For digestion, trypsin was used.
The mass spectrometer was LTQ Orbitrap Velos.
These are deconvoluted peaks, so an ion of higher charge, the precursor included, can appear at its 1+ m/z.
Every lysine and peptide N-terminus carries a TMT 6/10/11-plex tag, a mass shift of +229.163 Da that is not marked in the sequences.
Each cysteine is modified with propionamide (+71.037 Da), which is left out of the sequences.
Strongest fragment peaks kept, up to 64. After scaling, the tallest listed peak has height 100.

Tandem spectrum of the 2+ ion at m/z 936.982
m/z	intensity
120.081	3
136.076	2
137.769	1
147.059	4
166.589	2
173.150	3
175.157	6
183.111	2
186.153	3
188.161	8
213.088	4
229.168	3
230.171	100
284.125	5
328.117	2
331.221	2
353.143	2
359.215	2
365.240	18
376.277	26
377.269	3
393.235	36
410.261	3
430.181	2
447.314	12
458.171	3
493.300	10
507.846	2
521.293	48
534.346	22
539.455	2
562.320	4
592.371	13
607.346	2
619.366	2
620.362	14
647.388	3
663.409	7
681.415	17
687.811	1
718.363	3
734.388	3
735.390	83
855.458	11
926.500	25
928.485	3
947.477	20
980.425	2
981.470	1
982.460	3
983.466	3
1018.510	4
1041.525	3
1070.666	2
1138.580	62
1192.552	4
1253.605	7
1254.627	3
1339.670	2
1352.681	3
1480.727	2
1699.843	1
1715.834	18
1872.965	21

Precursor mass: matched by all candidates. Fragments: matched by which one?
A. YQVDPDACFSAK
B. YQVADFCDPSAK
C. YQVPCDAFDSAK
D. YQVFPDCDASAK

A.

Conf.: very strong, 99%
Explained peaks:
mz,ion
120.081,immonium F
136.076,immonium Y
213.088,internal-DP
230.171,tag ion
284.125,internal-PDA
328.117,internal-DPD
365.240,a1+
376.277,y1+
393.235,b1+
447.314,y2+
458.171,internal-PDAC
493.300,a2+
521.293,b2+
534.346,y3+
592.371,a3+
620.362,b3+
663.409,y4-H2O+
681.415,y4+
718.363,b4-NH3+
735.390,b4+
855.458,y5+
926.500,y6+
947.477,b6+
1018.510,b7+
1041.525,y7+
1138.580,y8+
1192.552,b8+
1253.605,y9+
1352.681,y10+
1480.727,y11+
1872.965,precursor+